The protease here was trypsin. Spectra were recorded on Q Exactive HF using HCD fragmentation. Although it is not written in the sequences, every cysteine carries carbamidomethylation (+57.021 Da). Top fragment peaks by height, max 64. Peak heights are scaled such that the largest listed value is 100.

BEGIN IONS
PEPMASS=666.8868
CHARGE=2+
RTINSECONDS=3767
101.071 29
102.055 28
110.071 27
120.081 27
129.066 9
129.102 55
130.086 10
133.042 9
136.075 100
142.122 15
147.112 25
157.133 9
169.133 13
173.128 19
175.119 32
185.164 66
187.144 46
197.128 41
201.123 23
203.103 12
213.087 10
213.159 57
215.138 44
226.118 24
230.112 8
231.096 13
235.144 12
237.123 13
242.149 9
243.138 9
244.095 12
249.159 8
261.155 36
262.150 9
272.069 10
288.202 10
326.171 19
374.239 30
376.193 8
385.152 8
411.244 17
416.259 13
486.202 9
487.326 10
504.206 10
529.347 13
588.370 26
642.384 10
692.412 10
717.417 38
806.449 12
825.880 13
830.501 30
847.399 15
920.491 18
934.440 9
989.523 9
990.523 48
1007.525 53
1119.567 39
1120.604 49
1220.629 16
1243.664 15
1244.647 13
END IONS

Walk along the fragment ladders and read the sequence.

The precursor's neutral mass is 1331.759 Da, given m/z 666.8868 and charge 2+.

Reading from the C-terminal end, the y series starts at water plus a proton (19.018):
y1 175.119: +156.101 = R
y2 288.202: +113.083 = L/I
y3 416.259: +128.057 = Q
y4 529.347: +113.088 = L/I
y5 692.412: +163.065 = Y
y6 806.449: +114.037 = N
y7 920.491: +114.042 = N
y8 1007.525: +87.034 = S
y9 1120.604: +113.079 = L/I
What remains between the final y ion and the whole peptide (MH+)? 212.16 = a gap that fits L/I + V (order open)

Putting the steps together: <212.16>LSNNYLQLR. This is not a full sequence. Read L as L or I.

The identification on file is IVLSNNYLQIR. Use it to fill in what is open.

The gap of 212.16 is IV, calculated 212.152.
Whole peptide: calculated 1331.756 Da, measured 1331.759.

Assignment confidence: 99%
Peak labels: 175.119: y1 +R; 288.202: y2 +I; 416.259: y3 +Q; 529.347: y4 +L; 692.412: y5 +Y; 806.449: y6 +N; 920.491: y7 +N; 1007.525: y8 +S; 1120.604: y9 +L; 213.159: b2 +IV; 989.523: y8-H2O; 185.164: a2; 101.071: immonium Q; 136.075: immonium Y